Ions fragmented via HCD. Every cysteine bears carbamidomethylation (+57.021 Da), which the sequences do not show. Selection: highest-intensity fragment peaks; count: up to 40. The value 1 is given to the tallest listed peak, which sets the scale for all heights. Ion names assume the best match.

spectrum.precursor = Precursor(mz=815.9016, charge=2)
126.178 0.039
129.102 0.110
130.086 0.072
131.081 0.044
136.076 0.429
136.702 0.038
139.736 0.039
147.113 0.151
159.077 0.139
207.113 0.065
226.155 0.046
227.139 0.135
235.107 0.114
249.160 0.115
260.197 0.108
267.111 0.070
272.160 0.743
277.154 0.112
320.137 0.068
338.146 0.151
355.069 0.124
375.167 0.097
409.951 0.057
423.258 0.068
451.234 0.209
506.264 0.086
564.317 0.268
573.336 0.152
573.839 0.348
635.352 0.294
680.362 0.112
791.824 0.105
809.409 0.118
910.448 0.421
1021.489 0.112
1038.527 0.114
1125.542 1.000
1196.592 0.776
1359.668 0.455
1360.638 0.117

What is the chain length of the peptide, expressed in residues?
Residue count: 14.

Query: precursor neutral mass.
1629.789 Da, obtained as 2 × (m/z − 1.00728).

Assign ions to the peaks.
147.113 (y_1) | 260.197 (y_2) | 423.258 (y_3) | 680.362 (y_5) | 809.409 (y_6) | 910.448 (y_7) | 1038.527 (y_8) | 1125.542 (y_9) | 1196.592 (y_10) | 1359.668 (y_11) | 159.077 (b_2) | 272.160 (b_3) | 506.264 (b_5) | 129.102 (y_1-H2O) | 130.086 (y_1-NH3) | 1021.489 (y_8-NH3) | 131.081 (a_2) | 207.113 (internal-YA-CO) | 235.107 (internal-YA) | 249.160 (internal-IY-CO) | 277.154 (internal-IY) | 136.076 (Imm-Y)

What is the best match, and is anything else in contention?
SAIYASQTEQEYLK
Reliability: 0.99

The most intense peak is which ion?
The ion at m/z 1125.542 is y_9, corresponding to the last 9 residues (SQTEQEYLK), charge 1+.

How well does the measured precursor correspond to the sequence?
The calculated value is m/z 815.9016, and the resulting error is 0.0 ppm.